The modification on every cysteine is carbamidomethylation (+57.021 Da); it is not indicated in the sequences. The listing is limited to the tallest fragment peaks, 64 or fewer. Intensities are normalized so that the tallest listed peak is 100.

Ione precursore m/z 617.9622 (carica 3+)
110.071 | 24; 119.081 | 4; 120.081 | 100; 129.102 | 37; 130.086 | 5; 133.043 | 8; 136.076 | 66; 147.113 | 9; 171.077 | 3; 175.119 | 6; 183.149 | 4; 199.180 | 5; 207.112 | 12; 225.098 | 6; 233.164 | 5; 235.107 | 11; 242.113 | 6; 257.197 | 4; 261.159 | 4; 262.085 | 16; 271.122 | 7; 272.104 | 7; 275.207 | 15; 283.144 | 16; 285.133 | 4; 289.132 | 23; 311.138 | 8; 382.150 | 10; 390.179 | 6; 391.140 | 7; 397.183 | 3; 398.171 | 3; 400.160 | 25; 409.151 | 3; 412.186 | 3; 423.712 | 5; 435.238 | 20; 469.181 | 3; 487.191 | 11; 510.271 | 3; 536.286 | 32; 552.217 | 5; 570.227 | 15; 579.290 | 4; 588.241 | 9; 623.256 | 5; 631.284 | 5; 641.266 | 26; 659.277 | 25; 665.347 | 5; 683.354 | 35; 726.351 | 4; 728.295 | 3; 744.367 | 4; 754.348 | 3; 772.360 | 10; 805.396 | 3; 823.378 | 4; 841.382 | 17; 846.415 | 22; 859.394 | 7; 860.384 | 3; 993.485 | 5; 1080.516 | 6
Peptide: DFHSTALSFYFTCKK, near certain
Modifications: only the fixed ones; Chemical formula: C86H122N20O24S; Precursor mass error: -0.7 ppm; Backbone bonds with an ion: 12 of 14; Order not fixed by the main ion series: D1-H3
Labelled peaks: 120.081 -> F immonium, 136.076 -> Y immonium, 129.102 -> y1-H2O, 683.354 -> y5, 536.286 -> y4, 641.266 -> b6-H2O, 400.160 -> b3, 659.277 -> b6, 110.071 -> H immonium, 289.132 -> internal-CK, 846.415 -> y6, 435.238 -> y3, 841.382 -> b8-H2O, 283.144 -> internal-FY-CO, 262.085 -> internal-TC, 570.227 -> b5-H2O, 275.207 -> y2, 235.107 -> a2, 487.191 -> b4, 382.150 -> b3-H2O, 772.360 -> b7, 588.241 -> b5, 147.113 -> y1, 311.138 -> internal-FY, 133.043 -> C(cam) immonium, 391.140 -> internal-FTC-H2O, 859.394 -> b8, 390.179 -> internal-TCK, 225.098 -> internal-HS, 1080.516 -> y8, 993.485 -> y7, 130.086 -> y1-NH3, 665.347 -> y5-H2O, 631.284 -> a6, 423.712 -> y6^2, 744.367 -> a7, 257.197 -> y2-H2O, 285.133 -> internal-FH, 397.183 -> internal-HSTA, 398.171 -> internal-SFY, 469.181 -> b4-H2O, 412.186 -> internal-YFT, 409.151 -> internal-FTC, 754.348 -> b7-H2O

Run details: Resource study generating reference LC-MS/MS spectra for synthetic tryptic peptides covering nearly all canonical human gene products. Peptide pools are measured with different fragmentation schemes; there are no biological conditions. Sample conditions: run type: standard. Fragmentation mode: HCD. Sample: chemically synthesised peptides.